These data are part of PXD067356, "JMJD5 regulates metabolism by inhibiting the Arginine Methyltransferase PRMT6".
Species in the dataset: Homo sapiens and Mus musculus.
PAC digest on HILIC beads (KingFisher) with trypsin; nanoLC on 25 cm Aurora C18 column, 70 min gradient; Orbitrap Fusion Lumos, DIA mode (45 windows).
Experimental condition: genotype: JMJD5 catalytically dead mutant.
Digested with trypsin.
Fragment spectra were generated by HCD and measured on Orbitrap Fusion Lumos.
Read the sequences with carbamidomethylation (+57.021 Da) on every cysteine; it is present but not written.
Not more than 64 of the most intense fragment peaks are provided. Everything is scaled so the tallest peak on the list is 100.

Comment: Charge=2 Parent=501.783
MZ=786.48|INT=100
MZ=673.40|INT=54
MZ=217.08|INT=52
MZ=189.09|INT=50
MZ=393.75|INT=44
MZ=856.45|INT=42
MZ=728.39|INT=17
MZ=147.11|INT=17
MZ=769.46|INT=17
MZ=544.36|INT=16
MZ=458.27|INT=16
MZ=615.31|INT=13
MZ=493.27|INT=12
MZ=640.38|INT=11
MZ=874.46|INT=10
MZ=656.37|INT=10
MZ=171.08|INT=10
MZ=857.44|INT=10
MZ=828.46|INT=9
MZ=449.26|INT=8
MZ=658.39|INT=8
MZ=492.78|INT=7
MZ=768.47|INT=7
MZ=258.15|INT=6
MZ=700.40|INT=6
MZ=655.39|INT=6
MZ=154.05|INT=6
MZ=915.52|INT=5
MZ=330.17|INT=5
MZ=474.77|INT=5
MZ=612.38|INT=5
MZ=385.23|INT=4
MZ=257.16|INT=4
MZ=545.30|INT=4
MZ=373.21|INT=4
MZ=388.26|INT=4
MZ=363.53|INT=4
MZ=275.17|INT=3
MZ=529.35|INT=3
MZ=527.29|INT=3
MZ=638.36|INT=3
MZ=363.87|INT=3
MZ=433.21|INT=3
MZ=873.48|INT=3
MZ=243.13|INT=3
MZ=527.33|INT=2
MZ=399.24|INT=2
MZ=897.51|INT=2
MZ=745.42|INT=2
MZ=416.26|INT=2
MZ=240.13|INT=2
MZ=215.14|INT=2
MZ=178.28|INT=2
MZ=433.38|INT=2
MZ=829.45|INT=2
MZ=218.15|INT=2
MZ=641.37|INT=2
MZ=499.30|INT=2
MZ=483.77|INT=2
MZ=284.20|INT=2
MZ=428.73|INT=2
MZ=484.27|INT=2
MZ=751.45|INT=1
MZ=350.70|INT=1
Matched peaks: 147.11 y1, 275.17 y2, 388.26 y3, 544.36 y4, 673.40 y5, 786.48 y6, 393.75 y6^2, 915.52 y7, 458.27 y7^2, 217.08 b2, 330.17 b3, 615.31 b5, 728.39 b6, 856.45 b7, 428.73 b7^2, 257.16 y2-H2O, 258.15 y2-NH3, 527.33 y4-NH3, 655.39 y5-H2O, 656.37 y5-NH3, 768.47 y6-H2O, 769.46 y6-NH3, 385.23 y6-NH3^2, 897.51 y7-H2O, 449.26 y7-H2O^2, 189.09 a2, 700.40 a6, 828.46 a7, 492.78 precursor-H2O^2, 493.27 precursor-NH3^2, 215.14 int(EI-CO), 243.13 int(EI), 399.24 int(IER), 527.29 int(ERLQ)
Likeliest peptide: SEIERLQK - 0.99
Modified residues: none | Formula: C42H75N13O15 | Theoretical neutral mass: 1001.5506 Da | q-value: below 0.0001 | Measured neutral mass: 1001.551 Da | Order not fixed by the main ion series: none